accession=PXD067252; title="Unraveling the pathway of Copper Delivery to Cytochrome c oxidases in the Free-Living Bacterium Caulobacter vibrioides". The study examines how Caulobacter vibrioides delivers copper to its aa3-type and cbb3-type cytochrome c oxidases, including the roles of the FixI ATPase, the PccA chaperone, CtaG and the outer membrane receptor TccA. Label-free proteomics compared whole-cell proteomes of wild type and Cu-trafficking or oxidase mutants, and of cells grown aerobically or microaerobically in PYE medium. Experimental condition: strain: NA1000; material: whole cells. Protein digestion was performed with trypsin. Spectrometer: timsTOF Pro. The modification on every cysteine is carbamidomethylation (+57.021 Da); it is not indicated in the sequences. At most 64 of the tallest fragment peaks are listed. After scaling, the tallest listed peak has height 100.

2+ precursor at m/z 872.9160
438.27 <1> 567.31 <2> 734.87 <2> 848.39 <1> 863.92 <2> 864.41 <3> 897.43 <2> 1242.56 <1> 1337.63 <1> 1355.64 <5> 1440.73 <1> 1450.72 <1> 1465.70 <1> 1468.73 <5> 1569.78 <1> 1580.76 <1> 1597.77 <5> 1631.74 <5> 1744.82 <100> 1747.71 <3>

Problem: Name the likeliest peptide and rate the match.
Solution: {"IPLNESQDDKSQIEE": "confident"}

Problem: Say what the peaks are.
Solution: y(7) = 848.39, y(14) = 1631.74, b(4) = 438.27, b(5) = 567.31, b(8) = 897.43, b(12) = 1355.64, b(13) = 1468.73, b(13)^2 = 734.87, b(14) = 1597.77, b(12)-H2O = 1337.63, b(13)-H2O = 1450.72, b(14)-NH3 = 1580.76, a(13) = 1440.73, a(14) = 1569.78, p-H2O^2 = 863.92, p-NH3^2 = 864.41, p = 1744.82

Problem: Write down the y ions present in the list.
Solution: y7 and y14.

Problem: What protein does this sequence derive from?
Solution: 4-hydroxyphenylpyruvate dioxygenase (CCNA_02616, A0A0H3CB33), residues 216 to 230.

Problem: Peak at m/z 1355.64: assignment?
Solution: The signal at m/z 1355.64 corresponds to b(12), namely the first 12 residues (IPLNESQDDKSQ), charge 1+.

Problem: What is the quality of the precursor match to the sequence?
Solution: The deviation from the calculated m/z of 872.9154 is +0.7 ppm.